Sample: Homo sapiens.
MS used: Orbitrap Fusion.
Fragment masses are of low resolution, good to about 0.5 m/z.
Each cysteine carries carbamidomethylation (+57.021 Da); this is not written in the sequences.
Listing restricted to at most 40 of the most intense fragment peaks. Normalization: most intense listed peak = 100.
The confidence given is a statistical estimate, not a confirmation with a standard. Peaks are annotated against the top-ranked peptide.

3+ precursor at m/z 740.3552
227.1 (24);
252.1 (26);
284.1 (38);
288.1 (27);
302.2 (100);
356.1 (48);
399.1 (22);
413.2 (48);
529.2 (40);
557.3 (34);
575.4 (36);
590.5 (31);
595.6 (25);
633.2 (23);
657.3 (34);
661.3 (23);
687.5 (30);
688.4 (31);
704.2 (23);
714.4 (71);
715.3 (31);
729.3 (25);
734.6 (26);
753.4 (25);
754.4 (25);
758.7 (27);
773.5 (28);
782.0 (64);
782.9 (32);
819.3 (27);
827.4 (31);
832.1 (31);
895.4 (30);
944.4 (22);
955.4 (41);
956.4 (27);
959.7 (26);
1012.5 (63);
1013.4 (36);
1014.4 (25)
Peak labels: 302.2 = y2, 657.3 = y5, 714.4 = y6, 827.4 = y7, 1012.5 = y10, 575.4 = y11²⁺, 758.7 = y14²⁺, 832.1 = y15²⁺, 557.3 = b5, 704.2 = b6, 819.3 = b7, 661.3 = b12²⁺, 753.4 = b14²⁺, 782.0 = b15²⁺, 959.7 = b18²⁺, 284.1 = y2-H2O, 288.1 = b3-H2O, 633.2 = b11²⁺ or y12²⁺, 955.4 = y9 or b8, 734.6 = precursor-H2O³⁺, 715.3 = y6 13C, 1013.4 = y10 13C
Match: ASFNHFDK[+8.0142]DHGGALGPEEFK[+8.0142]
Match confidence: 99%
Elemental formula: C87[13C]12H139N23[15N]4O31
Precursor error: +1.1 ppm
Cleavages seen: 10 of 19
From protein: Alpha-actinin-4 (ACTN4, O43707)
Location: 772-791
Taxon: Homo sapiens
Precursor neutral mass: 2218.044 Da
Residues whose order the peaks leave open: A1-H5, K8-D9, P16-E18, F19-K20